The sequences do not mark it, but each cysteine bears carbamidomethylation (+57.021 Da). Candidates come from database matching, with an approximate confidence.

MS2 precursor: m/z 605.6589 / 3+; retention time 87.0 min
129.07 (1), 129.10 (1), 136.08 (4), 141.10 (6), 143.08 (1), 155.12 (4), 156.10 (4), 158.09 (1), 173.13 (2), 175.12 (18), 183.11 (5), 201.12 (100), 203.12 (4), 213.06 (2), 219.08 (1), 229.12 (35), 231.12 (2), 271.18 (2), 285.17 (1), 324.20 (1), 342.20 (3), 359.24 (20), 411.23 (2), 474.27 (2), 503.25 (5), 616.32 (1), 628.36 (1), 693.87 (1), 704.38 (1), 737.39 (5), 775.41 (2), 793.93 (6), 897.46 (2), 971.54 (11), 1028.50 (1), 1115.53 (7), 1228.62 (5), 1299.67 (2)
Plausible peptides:
* DIISMGARPVAVMDALR [0.99]
Modified residues: none
Chemical formula: C77H135N23O23S2
Calculated mass: 1813.9543 Da
Precursor mass error: +0.3 ppm
Matched intensity: 81%
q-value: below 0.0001
Source protein: Phosphoribosylformylglycinamidine synthase subunit PurL (purL, A0AAJ5VBL7)
Peak labels: [(129.07, "internal GA"), (158.09, "y1-NH3"), (175.12, "y1"), (201.12, "a2"), (203.12, "internal VM-CO"), (219.08, "internal SM"), (229.12, "b2"), (231.12, "internal VM"), (271.18, "y2-NH3"), (285.17, "internal GAR"), (324.20, "b3-H2O"), (342.20, "b3"), (359.24, "y3"), (411.23, "b4-H2O"), (474.27, "y4"), (628.36, "y12(2+)"), (693.87, "y13(2+)"), (704.38, "y6"), (737.39, "y14(2+)"), (775.41, "y7"), (793.93, "y15(2+)"), (971.54, "y9")]

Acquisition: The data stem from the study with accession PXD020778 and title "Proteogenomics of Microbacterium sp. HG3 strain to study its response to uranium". Sample from Microbacterium sp. The digestion used trypsin. Spectra from Q Exactive HF.